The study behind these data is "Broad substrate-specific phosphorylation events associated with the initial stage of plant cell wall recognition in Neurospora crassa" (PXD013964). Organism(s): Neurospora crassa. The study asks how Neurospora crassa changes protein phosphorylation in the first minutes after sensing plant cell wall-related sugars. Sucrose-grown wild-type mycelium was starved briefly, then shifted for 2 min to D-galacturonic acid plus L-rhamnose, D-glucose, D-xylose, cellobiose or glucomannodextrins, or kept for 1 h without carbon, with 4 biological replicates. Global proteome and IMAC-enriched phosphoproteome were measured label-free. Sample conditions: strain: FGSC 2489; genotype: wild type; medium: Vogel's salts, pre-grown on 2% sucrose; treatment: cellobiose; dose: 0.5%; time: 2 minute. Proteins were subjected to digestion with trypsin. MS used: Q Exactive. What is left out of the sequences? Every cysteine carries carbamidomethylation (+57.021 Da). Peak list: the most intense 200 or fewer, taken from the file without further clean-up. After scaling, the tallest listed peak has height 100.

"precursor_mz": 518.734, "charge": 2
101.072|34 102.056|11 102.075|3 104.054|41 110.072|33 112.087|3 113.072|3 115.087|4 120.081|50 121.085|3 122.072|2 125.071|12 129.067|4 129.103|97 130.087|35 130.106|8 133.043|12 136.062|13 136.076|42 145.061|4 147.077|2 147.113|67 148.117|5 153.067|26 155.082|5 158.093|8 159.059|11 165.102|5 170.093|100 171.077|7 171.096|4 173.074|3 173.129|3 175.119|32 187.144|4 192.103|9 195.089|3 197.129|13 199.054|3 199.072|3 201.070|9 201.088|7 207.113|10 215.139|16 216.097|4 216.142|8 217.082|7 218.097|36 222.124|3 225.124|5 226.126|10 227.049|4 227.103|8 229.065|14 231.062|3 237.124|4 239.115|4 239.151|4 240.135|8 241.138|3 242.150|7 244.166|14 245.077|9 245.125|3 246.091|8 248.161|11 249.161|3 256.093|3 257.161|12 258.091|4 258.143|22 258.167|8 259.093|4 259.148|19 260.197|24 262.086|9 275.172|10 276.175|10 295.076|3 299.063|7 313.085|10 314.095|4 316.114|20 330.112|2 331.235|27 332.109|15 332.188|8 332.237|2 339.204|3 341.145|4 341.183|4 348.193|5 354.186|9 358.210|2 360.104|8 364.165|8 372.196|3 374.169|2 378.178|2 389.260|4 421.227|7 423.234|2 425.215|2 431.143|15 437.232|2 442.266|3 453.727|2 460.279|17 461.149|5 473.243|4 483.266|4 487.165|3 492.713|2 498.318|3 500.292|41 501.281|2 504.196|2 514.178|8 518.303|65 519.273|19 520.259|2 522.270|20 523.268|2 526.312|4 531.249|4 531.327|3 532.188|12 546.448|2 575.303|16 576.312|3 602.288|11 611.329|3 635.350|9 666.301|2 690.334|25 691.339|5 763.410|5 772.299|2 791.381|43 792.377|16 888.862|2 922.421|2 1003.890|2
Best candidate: NMTDDEALK (confidence 0.99)
Elemental formula: C41H69N11O18S; Monoisotopic mass: 1035.4543 Da; Cleavages seen: 8 of 8; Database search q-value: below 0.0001; Precursor neutral mass: 1035.453 Da
Annotation:
102.06  immonium E
104.05  immonium M
129.10  y1-18
130.09  y1-17
130.11  y1-18 isotope
147.11  y1
148.12  y1 isotope
218.10  a2
229.07  b2-17
246.09  b2
260.20  y2
316.11  internal-DEA
330.11  b3-17
331.24  y3
332.11  internal-TDD
332.24  y3 isotope
360.10  internal-DDE
431.14  internal-DDEA
442.27  y4-18
460.28  y4
461.15  internal-TDDE
575.30  y5
690.33  y6
691.34  y6 isotope
791.38  y7
792.38  y7 isotope
922.42  y8